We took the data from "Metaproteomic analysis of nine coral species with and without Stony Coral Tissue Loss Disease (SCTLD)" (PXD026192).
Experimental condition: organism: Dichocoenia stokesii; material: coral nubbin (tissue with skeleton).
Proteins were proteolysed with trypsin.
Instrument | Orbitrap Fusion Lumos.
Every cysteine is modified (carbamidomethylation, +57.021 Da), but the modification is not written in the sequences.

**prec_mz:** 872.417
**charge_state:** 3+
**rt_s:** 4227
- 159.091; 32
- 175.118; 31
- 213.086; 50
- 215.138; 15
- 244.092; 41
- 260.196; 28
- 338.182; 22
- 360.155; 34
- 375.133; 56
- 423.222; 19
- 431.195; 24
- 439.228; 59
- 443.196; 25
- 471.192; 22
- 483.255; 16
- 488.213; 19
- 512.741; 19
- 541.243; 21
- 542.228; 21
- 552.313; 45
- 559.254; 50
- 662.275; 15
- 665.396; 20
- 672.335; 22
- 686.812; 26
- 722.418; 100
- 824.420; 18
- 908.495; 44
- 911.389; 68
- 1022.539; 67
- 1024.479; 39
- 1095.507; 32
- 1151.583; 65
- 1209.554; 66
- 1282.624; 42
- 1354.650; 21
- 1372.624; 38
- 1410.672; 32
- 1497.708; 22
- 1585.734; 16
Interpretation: QDMIAIPDFSSGAMENWGLITYR, probability 99%
Modified residues: none
Elemental formula: C116H175N29O36S2
Observed mass: 2614.229 Da
Order taken from the database: Q1-D2, P7-S10, G12-A13
What each peak is:
imm(W) 159.091
y1 175.118
int(PD) 213.086
int(IT) 215.138
b2 244.092
y2 338.182
int(DMI) 360.155
b3 375.133
int(DMIA) 431.195
y3 439.228
b4-NH3 471.192
b4 488.213
b5-H2O 541.243
b5-NH3 542.228
y4 552.313
b5 559.254
y5 665.396
b6 672.335
y6 722.418
y7 908.495
y8 1022.539
y9 1151.583
y10 1282.624
y12 1410.672
y13 1497.708